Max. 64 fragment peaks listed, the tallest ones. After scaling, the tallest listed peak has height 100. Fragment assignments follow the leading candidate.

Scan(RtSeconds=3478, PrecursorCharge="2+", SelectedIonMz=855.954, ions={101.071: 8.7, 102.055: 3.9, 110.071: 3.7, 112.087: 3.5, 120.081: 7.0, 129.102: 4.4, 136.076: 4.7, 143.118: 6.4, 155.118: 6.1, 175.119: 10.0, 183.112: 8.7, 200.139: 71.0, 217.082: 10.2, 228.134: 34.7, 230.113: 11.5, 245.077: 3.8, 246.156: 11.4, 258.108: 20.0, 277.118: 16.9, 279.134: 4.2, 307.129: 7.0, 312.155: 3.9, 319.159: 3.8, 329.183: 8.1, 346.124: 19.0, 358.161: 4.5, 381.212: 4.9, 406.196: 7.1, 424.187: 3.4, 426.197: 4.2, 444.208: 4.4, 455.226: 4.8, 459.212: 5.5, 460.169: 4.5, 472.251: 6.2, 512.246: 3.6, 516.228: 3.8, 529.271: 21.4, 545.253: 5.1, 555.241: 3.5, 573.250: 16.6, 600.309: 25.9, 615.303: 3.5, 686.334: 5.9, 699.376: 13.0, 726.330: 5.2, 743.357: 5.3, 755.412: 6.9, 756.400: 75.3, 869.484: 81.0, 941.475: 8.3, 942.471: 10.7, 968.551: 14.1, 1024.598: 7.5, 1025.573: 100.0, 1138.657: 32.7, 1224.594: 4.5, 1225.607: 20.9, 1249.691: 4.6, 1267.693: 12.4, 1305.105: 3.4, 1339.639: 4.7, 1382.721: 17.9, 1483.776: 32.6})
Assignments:
y1 +R 175.119
y2 +A 246.156
y4 +PQ[Deamidated] 472.251
y5 +G 529.271
y6 +A 600.309
y7 +V 699.376
y8 +G 756.400
y9 +L 869.484
y10 +V 968.551
y11 +G 1025.573
y12 +L 1138.657
y13 +E 1267.693
y14 +D 1382.721
y15 +T 1483.776
b2 +NI 228.134
b3 +T 329.183
b4 +D 444.208
b5 +E 573.250
b6 +L 686.334
b7 +G 743.357
y4-NH3 455.226
y5-NH3 512.246
y13-H2O 1249.691
b3-NH3 312.155
b4-H2O 426.197
b5-H2O 555.241
b7-NH3 726.330
a2 200.139
a5 545.253
int(TD) 217.082
int(DE) 245.077
int(TDE) 346.124
int(DEL) 358.161
int(ITDE) 459.212
E immonium 102.055
R-NH3 immonium 112.087
Proposed sequence: NITDELGVLGVAGPQ[Deamidated]AR
Assignment confidence: 99%
Molecular formula: C73H123N21O26
Calculated mass: 1709.8948 Da
Organism: Homo sapiens

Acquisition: The sample is from Homo sapiens. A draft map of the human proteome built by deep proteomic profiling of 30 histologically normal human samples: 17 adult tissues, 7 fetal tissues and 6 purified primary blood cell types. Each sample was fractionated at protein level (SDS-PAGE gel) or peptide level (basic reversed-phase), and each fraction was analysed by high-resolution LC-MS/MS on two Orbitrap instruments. Conditions of this sample: clinical group: histologically normal; time: adult; material: liver; extract: basic reversed-phase peptide fractionation; method: basic reversed-phase fractionation, LTQ Orbitrap Velos; fraction: 23. Protein cleavage by trypsin. The spectra were recorded with HCD fragmentation.